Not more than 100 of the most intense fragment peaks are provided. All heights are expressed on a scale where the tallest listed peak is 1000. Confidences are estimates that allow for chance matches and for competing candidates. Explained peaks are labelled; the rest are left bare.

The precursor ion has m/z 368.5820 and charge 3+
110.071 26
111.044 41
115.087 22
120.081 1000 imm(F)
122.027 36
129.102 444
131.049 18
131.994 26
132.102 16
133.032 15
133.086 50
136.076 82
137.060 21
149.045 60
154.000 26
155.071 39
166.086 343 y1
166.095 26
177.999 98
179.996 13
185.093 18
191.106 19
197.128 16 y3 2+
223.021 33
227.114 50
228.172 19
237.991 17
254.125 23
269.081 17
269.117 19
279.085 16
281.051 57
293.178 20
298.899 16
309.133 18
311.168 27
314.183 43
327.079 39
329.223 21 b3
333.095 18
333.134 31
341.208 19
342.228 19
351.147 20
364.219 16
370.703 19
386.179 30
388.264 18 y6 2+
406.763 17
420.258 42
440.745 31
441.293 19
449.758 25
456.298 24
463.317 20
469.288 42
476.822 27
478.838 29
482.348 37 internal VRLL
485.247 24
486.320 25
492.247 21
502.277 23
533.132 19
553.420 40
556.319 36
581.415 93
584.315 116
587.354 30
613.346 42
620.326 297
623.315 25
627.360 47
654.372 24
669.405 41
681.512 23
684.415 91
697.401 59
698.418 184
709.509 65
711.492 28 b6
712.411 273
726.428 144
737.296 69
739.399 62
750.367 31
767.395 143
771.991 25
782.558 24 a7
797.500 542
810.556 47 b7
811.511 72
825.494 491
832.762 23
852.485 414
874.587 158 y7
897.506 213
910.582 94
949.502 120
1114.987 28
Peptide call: TKVRLLVKF [high]
PTMs: none
Molecular formula: C53H94N14O11
Monoisotopic mass: 1102.7226 Da
Share of listed intensity explained: 22%
Species: Homo sapiens
Neutral mass: 1102.724 Da
Residues the ladder does not order: T1-K2, R4-L6

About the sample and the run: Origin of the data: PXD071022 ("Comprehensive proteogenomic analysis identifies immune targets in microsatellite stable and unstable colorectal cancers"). Source organism: Homo sapiens. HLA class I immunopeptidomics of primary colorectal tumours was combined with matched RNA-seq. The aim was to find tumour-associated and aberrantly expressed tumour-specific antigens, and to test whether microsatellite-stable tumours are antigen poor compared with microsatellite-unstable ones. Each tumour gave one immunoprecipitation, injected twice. Sample conditions: material: primary tumor tissue (colon); clinical group: colorectal adenocarcinoma; extract: HLA class I peptides (W6/32 immunoprecipitation). The peptides were measured without protease digestion. MS instrument: Orbitrap Ascend.